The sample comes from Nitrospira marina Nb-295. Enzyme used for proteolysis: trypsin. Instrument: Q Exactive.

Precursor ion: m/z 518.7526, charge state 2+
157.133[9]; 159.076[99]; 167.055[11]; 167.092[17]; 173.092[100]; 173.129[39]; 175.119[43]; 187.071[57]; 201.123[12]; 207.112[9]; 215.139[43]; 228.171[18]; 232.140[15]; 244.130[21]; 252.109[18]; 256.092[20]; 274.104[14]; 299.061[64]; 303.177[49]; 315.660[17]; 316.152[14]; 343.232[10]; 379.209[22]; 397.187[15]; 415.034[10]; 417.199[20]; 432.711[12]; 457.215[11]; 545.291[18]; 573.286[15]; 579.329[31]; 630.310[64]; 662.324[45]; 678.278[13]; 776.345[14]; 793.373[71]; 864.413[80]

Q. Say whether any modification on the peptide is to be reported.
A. Yes (carbamidomethylation on H6).

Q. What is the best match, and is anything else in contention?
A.
- TAAYGH[+57.0215]FGR (prob. 0.90)

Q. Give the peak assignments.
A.
175.12 → y1 +R
232.14 → y2 +G
379.21 → y3 +F
573.29 → y4 +H[+57.0215]
630.31 → y5 +G
315.66 → y5++
793.37 → y6 +Y
397.19 → y6++
864.41 → y7 +A
432.71 → y7++
173.09 → b2 +TA
244.13 → b3 +A
776.35 → y6-NH3
252.11 → int GH[+57.0215]

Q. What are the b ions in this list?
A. b2 and b3.